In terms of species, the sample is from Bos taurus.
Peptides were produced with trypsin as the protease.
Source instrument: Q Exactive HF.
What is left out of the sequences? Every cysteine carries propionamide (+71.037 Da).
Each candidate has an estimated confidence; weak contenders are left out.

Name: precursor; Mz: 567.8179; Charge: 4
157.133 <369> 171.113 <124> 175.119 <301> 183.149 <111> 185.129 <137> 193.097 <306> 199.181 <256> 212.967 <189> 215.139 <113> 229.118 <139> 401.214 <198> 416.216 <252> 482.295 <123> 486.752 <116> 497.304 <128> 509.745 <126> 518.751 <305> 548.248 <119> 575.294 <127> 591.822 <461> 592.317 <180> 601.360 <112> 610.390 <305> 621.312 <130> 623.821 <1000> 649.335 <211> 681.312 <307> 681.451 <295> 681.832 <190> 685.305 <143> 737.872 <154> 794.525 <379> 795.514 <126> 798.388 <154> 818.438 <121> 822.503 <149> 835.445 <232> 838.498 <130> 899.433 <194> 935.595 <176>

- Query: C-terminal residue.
  Arginine, symbol R.

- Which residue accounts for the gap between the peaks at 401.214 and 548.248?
  For a gap of 147.034, the match is methionine (M) with oxidation, with residue mass 147.035.

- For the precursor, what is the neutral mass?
  2267.242 Da. Working: subtract the proton mass 1.00728 from the m/z, then multiply by 4.

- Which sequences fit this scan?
  AIKPTLGLIDPLHTLHM[+15.9949]PER
Estimated probability: 99%
Competing matches: none

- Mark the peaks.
    157.133 a2
  171.113 int. LG
  175.119 y1
  185.129 b2
  215.139 int. TL
  229.118 int. ID
  401.214 y3
  416.216 y10^3+
  482.295 int. PTLGL
  486.752 y8-CH4SO^2+
  509.745 y8-H2O^2+
  518.751 y8^2+
  548.248 y4
  575.294 y9^2+
  591.822 y10-CH4SO^2+
  621.312 y5-CH4SO
  623.821 y10^2+
  685.305 y5
  737.872 y12^2+
  798.388 y6
  835.445 y7-CH4SO
  899.433 y7